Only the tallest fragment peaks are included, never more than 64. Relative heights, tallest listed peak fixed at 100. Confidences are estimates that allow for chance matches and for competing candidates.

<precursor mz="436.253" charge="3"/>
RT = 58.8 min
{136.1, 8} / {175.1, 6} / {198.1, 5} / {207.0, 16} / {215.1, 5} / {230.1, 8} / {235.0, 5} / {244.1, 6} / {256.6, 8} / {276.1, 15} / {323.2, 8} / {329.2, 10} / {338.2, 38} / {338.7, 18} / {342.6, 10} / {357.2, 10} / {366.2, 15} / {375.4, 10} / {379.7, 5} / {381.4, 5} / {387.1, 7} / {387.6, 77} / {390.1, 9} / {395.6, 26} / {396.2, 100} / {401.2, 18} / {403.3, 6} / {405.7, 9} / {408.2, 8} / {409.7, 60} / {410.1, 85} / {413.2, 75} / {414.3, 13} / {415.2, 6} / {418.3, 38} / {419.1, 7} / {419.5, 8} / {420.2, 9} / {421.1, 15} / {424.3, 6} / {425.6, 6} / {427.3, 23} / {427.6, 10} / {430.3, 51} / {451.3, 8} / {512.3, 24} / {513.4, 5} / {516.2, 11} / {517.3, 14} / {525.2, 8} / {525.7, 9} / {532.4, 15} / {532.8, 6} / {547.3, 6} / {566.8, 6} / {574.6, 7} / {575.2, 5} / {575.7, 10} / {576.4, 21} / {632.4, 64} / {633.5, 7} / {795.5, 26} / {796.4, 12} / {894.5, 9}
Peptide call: [TMTpro]-LVDYVHTR
Probability correct: 99%
Could also be: none found
Bonds covered: 7 of 7
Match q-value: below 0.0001
Protein match: Uroporphyrinogen decarboxylase (hemE, A0A291QHD5)
Residues: 347-354
Organism: Streptomyces formicae
Annotated peaks: 175.1 y(1) +R | 276.1 y(2) +T | 413.2 y(3) +H | 207.0 y(3)++ | 512.3 y(4) +V | 256.6 y(4)++ | 338.2 y(5)++ +Y | 395.6 y(6)++ +D | 418.3 b(1) +[TMTpro]-L | 517.3 b(2) +V | 632.4 b(3) +D | 795.5 b(4) +Y | 894.5 b(5) +V | 516.2 b(6)++ +H | 566.8 b(7)++ +T | 329.2 y(5)-H2O++ | 430.3 p-H2O+++ | 136.1 imm. Y | 414.3 y(3) isotope | 419.1 b(1) isotope | 513.4 y(4) isotope | 633.5 b(3) isotope | 796.4 b(4) isotope

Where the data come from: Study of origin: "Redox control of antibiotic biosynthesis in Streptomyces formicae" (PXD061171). The sample material stems from Streptomyces formicae. Experimental condition: material: whole-cell biomass; medium: SFM agar; time: 5 days growth. Proteins were proteolysed with trypsin. Data were collected with CID fragmentation on Orbitrap Eclipse. Fragment masses are of low resolution, good to about 0.5 m/z.